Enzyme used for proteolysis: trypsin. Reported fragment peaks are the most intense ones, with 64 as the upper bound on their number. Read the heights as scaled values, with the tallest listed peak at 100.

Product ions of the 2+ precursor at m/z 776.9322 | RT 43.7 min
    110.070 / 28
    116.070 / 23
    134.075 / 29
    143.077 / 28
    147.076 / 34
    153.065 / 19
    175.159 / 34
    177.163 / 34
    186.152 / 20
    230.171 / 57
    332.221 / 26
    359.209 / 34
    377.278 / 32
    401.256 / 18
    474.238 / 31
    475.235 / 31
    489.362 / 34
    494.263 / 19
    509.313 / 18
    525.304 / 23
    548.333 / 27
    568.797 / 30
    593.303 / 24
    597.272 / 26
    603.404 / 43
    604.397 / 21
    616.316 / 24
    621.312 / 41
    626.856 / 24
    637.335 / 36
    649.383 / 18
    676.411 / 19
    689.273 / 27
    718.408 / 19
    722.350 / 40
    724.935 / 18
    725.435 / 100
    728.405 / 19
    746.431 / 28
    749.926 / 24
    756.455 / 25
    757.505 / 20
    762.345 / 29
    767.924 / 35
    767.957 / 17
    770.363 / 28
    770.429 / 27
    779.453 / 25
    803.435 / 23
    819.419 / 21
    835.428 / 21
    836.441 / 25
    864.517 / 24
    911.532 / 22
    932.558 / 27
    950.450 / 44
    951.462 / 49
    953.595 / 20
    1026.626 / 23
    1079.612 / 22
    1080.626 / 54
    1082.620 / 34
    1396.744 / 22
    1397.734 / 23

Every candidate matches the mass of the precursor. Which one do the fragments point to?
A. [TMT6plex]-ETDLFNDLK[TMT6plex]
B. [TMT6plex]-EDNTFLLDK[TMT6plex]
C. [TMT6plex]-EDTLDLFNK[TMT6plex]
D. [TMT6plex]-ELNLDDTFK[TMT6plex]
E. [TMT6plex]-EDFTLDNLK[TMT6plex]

E = [TMT6plex]-EDFTLDNLK[TMT6plex].

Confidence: 99%
Peak identities: 230.171 -> cleaved tag, 359.209 -> b1, 474.238 -> b2, 489.362 -> y2, 593.303 -> a3, 603.404 -> y3, 621.312 -> b3, 722.350 -> b4, 767.924 -> prec-H2O++, 835.428 -> b5, 932.558 -> y6, 950.450 -> b6, 1079.612 -> y7